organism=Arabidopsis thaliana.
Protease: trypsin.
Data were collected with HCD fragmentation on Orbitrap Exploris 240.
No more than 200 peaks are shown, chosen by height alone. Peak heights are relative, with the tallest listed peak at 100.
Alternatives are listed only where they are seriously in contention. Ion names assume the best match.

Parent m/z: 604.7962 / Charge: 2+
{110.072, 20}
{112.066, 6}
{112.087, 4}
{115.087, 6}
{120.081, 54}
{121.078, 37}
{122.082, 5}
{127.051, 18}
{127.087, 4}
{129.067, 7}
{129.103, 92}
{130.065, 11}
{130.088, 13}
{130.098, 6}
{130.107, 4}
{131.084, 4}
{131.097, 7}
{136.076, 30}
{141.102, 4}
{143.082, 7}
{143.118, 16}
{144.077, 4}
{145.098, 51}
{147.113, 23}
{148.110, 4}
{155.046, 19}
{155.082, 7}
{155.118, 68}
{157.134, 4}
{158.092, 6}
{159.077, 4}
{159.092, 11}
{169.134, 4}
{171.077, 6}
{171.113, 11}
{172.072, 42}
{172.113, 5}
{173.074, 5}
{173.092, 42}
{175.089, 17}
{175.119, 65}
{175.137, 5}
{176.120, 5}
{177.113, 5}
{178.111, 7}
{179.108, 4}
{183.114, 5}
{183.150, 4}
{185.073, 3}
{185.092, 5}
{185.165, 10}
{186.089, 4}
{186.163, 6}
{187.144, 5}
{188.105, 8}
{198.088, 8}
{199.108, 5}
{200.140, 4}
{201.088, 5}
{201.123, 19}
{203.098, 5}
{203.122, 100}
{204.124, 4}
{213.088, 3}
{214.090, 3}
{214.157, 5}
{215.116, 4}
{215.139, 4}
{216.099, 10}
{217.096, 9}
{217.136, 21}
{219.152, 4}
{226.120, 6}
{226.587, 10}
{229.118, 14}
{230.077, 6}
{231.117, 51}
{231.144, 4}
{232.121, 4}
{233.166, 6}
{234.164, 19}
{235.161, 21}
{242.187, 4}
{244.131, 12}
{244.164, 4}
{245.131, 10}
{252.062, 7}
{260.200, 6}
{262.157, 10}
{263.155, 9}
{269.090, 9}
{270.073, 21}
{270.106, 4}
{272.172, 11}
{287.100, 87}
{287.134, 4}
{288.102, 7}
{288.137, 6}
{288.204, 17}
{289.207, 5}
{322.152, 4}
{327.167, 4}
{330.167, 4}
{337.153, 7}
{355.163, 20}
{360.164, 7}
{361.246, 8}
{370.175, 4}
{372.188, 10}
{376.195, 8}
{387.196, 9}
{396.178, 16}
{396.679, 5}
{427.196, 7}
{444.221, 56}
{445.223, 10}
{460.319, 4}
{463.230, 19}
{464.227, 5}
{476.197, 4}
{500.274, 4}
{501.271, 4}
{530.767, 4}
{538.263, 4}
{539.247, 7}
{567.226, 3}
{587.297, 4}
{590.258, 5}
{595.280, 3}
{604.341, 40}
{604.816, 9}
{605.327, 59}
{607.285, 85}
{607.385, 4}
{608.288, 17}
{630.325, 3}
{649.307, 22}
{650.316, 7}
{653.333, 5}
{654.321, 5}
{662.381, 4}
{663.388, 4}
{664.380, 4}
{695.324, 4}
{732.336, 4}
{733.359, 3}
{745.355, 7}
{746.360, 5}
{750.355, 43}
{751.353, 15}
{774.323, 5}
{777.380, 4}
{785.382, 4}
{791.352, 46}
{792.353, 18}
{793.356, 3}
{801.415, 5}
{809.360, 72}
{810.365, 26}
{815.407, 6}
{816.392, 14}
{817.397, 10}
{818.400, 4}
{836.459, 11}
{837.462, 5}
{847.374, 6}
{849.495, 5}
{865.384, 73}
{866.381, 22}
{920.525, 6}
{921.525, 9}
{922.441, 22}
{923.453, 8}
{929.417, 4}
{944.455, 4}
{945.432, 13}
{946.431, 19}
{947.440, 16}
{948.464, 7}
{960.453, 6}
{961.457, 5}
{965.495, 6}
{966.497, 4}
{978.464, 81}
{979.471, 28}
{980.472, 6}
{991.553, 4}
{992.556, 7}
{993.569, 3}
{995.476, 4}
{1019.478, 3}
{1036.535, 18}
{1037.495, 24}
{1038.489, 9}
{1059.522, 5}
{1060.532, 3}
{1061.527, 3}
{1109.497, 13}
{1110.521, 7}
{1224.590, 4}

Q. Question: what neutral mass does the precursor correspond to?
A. Neutral mass: 1207.578 Da; formula: (m/z − 1.00728) × 2.

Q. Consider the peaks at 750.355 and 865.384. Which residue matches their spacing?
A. A difference of 115.029 is observed; it matches aspartate (D), residue mass 115.027.

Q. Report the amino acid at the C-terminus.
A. That is arginine (R).

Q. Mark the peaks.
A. y1 175.119; y3 376.195; y4 463.230; y5 649.307; y6 750.355; y7 865.384; y8 978.464; y9 1109.497; b2 231.117; y1-NH3 158.092; y6-H2O 732.336; y7-H2O 847.374; y8-H2O 960.453; a2 203.122; internal-IDT 330.167; imm. R-NH3 112.087; imm. W 159.092; a2 iso1 204.124; b2 iso1 232.121; y5 iso1 650.316; y6 iso1 751.353; y7 iso1 866.381; y8-H2O iso1 961.457; y8 iso1 979.471; y8 iso2 980.472

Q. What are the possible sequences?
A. VMIDTWSSNR
Reliability: 99%
Further peaks fit a co-eluting peptide: TAAENDFVTLK, 2+, precursor 604.81. Ions: y1 147.113; b2 173.092; b3 244.131; y3 361.246; y5 607.385; y8 965.495; y9 1036.535